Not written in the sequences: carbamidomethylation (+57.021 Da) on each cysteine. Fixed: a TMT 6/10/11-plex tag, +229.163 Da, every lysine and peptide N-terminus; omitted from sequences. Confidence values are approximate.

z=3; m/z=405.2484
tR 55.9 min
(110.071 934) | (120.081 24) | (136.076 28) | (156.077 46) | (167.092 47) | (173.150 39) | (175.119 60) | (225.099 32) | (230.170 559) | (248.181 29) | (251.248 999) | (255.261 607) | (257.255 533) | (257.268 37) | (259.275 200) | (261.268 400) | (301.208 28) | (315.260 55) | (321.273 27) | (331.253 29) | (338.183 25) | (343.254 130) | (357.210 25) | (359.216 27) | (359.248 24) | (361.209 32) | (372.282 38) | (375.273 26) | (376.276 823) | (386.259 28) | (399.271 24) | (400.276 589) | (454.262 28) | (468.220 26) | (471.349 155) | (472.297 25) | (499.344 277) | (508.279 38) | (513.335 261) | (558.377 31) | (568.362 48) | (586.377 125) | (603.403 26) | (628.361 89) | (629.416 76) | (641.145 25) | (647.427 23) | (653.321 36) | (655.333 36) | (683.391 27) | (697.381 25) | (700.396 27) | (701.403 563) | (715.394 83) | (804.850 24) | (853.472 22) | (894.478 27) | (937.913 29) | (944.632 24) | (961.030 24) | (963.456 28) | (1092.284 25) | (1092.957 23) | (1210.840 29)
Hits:
  LGVSDHK: confident
Chemical formula: C48[13C]8H94N12[15N]2O15
Calculated monoisotopic mass: 1212.7232 Da
Precursor mass error: +0.1 ppm
Intensity explained: 55%
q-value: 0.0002
Measured neutral mass: 1212.723 Da
Fragment matches: imm H 110.071; tag ion 230.170; a1 315.260; b1 343.254; y1-NH3 359.248; a2 372.282; y1 376.276; b2 400.276; a3 471.349; b3 499.344; y2 513.335; a4 558.377; b4-H2O 568.362; b4 586.377; y3 628.361; b5-H2O 683.391; y4-H2O 697.381; b5 701.403; y4 715.394; y6-H2O 853.472

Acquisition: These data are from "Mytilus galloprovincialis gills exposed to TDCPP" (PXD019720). The sample derives from Mytilus galloprovincialis. Protease: trypsin. Source instrument: LTQ Orbitrap Elite.